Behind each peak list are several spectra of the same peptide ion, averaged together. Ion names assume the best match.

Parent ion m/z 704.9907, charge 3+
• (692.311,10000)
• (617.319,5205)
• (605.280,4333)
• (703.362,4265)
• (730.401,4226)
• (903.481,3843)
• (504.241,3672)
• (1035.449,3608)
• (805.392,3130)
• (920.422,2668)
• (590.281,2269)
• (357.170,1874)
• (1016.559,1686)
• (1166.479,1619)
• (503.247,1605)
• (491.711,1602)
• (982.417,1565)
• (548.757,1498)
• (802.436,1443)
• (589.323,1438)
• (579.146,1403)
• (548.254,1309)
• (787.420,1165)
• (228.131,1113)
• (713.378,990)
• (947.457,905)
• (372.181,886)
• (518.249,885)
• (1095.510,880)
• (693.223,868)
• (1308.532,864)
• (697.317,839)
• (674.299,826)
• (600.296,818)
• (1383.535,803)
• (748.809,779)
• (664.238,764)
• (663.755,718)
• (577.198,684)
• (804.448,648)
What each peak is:
  518.249 y4
  605.280 y5
  692.311 y6
  805.392 y7
  920.422 y8
  1035.449 y9
  1166.479 y10
  663.755 y11^2
  1383.535 y12
  748.809 y13^2
  228.131 b2
  357.170 b3
  504.241 b4
  617.319 b5
  730.401 b6
  787.420 b7
  947.457 b8
  1308.532 b11
  372.181 y3-NH3
  674.299 y6-H2O
  600.296 b5-NH3
  713.378 b6-NH3
  589.323 a5
Proposed peptide: NLEFLIGC[Carbamidomethyl]MDDLSSEQNK [high, 99%]
PTMs: carbamidomethylation on C8
Formula: C88H141N23O33S2
Theoretical neutral mass: 2111.9504 Da
Explained intensity: 66%
Backbone bonds with an ion: 13 of 17
Residues the ladder does not order: N1-L2, E15-K18

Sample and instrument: The sample is from Zea mays. Frag. method: CID.